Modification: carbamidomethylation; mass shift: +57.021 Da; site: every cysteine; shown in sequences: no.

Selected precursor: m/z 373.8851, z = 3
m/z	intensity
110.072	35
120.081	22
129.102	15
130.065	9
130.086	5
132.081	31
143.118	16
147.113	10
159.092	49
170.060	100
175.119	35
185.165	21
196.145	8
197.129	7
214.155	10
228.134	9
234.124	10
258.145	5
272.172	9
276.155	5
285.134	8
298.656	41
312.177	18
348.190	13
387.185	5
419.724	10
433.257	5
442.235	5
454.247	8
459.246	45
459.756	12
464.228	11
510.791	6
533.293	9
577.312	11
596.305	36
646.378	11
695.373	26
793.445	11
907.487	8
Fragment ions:
* 147.113 = y1 +K
* 276.155 = y2 +E
* 533.293 = y4 +KE
* 646.378 = y5 +L
* 793.445 = y6 +F
* 907.487 = y7 +N
* 454.247 = y7++
* 510.791 = y8++ +I
* 129.102 = y1-H2O
* 130.086 = y1-NH3
* 258.145 = y2-H2O
* 387.185 = y3-H2O
* 185.165 = a2
* 120.081 = imm F
Best hit: VINFLKEEK
Confidence: 99%
Formula: C52H86N12O15 | Calculated mass: 1118.6336 Da | Precursor error: -0.1 ppm | Matched intensity: 20% | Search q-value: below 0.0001 | From protein: Histone deacetylase 11 (Hdac11, Q91WA3) | Neutral mass: 1118.633 Da | Residues the ladder does not order: K6-E7

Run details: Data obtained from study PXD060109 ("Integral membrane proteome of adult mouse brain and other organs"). The specimen is from Mus musculus. Conditions of this sample: genotype: wild type; material: forebrain; extract: integral membrane fraction (carbonate-extracted); time: adult. Protease for the digest: trypsin.